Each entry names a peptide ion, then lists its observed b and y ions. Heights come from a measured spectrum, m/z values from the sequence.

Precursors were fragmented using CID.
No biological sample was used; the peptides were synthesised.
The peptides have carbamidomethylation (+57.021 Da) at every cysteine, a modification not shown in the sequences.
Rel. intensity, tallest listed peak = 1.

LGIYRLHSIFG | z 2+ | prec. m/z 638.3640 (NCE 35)
<pre>
(223.108,0.130) "y2"
(284.197,0.010) "b3"
(336.192,0.010) "y3"
(423.224,0.060) "y4"
(427.256,0.090) "b7^2"
(447.260,0.020) "b4"
(470.772,0.550) "b8^2"
(496.769,0.040) "y8^2"
(527.314,0.860) "b9^2"
(553.311,0.090) "y9^2"
(560.283,0.220) "y5"
(581.822,0.110) "y10^2"
(600.848,1.000) "b10^2"
(603.361,0.100) "b5"
(673.367,0.030) "y6"
(716.445,0.120) "b6"
(829.468,0.020) "y7"
(853.504,0.430) "b7"
(940.536,0.130) "b8"
(992.531,0.100) "y8"
(1053.620,0.110) "b9"
</pre>

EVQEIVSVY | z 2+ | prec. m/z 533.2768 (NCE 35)
<pre>
(182.081,0.310) "y1"
(229.118,0.010) "b2"
(281.150,0.030) "y2"
(368.182,0.550) "y3"
(467.250,0.260) "y4"
(486.219,0.030) "b4"
(580.334,0.030) "y5"
(599.304,0.300) "b5"
(698.372,1.000) "b6"
(709.377,0.020) "y6"
(785.404,0.040) "b7"
(837.435,0.020) "y7"
(884.472,0.400) "b8"
</pre>

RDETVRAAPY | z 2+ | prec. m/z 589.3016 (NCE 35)
<pre>
(182.081,0.025) "y1"
(272.135,0.358) "b2"
(279.134,1.000) "y2"
(350.171,0.086) "y3"
(379.201,0.876) "b6^2"
(389.216,0.012) "y7^2"
(401.178,0.469) "b3"
(414.720,0.383) "b7^2"
(450.238,0.753) "b8^2"
(498.765,0.333) "b9^2"
(502.226,0.086) "b4"
(511.251,0.025) "y9^2"
(577.309,0.062) "y5"
(601.294,0.148) "b5"
(676.378,0.148) "y6"
(757.395,0.037) "b6"
(777.425,0.679) "y7"
(828.432,0.025) "b7"
(899.469,0.037) "b8"
(906.468,0.679) "y8"
(996.522,0.012) "b9"
(1021.495,0.395) "y9"
</pre>